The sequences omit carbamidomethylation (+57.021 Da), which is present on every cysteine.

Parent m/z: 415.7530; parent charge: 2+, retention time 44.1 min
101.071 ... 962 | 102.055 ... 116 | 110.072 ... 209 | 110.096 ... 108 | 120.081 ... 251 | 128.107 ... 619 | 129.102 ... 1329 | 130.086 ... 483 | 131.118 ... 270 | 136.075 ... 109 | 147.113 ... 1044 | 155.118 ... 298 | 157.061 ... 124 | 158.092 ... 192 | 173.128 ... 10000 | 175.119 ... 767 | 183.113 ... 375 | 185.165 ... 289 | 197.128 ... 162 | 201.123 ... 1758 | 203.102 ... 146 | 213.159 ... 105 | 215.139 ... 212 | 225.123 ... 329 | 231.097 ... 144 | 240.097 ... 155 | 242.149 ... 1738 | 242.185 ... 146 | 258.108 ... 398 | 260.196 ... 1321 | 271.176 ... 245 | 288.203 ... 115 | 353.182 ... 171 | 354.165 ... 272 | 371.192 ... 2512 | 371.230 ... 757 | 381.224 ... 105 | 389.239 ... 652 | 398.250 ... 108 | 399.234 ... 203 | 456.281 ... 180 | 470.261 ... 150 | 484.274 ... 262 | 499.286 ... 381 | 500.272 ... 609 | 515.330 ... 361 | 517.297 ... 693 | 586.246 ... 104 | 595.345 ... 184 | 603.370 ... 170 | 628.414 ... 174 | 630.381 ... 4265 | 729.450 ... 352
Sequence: TVLQEIK, probability 50%; TVLQELK, probability 50%
Mass alone cannot separate the I and L versions.
Observed mass: 829.491 Da
Identified fragments (first sequence):
mz,ion
101.07,imm. Q
102.06,imm. E
129.10,y1-H2O
130.09,y1-NH3
147.11,y1
173.13,a2
183.11,b2-H2O
185.17,internal VL-CO
201.12,b2
213.16,internal VL
240.10,internal QE-H2O
242.15,internal LQ
242.19,y2-H2O
258.11,internal QE
260.20,y2
353.18,internal LQE-H2O
371.19,internal LQE
371.23,y3-H2O
389.24,y3
470.26,internal VLQE
484.27,internal LQEI
499.29,y4-H2O
500.27,y4-NH3
517.30,y4
630.38,y5
729.45,y6

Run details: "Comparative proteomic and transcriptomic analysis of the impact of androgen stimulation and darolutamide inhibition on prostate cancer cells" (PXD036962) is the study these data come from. Sample species: Homo sapiens. Experimental condition: strain: VCaP; material: prostate cancer cell line. Proteins were digested with trypsin. Note that the data were acquired on Q Exactive Plus with HCD fragmentation.